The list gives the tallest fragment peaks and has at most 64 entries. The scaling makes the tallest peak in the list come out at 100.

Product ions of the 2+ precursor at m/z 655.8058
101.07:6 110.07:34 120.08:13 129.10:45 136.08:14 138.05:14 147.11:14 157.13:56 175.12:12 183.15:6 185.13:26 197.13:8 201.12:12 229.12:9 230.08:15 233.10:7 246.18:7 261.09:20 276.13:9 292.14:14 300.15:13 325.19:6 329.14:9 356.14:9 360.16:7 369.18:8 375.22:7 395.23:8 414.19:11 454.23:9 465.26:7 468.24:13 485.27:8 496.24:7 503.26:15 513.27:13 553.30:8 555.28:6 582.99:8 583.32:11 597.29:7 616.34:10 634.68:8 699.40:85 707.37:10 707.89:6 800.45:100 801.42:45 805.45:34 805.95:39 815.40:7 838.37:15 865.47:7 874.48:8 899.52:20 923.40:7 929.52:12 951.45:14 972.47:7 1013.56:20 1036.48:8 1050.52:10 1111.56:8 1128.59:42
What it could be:
* MEVLNAEEYGR: 90%
Mods: none; Formula: C55H87N15O20S; Calculated monoisotopic mass: 1309.5973 Da; Precursor error: -0.2 ppm; Matched intensity: 9%; Measured neutral mass: 1309.597 Da
Ions assigned:
136.08	immonium Y
175.12	y(1)
233.10	a(2)
261.09	b(2)
360.16	b(3)
838.37	y(7)
951.45	y(8)
1050.52	y(9)
Another precursor seems to contribute: AM[+15.9949]HPVLEELKGQIGEAAR/3 at m/z 655.68, with b(3) 356.14, y(5) 503.26, y(6) 616.34, y(8) 801.42, y(9) 929.52

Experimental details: The digestion used trypsin. Run on Orbitrap Exploris 480, fragmented with HCD.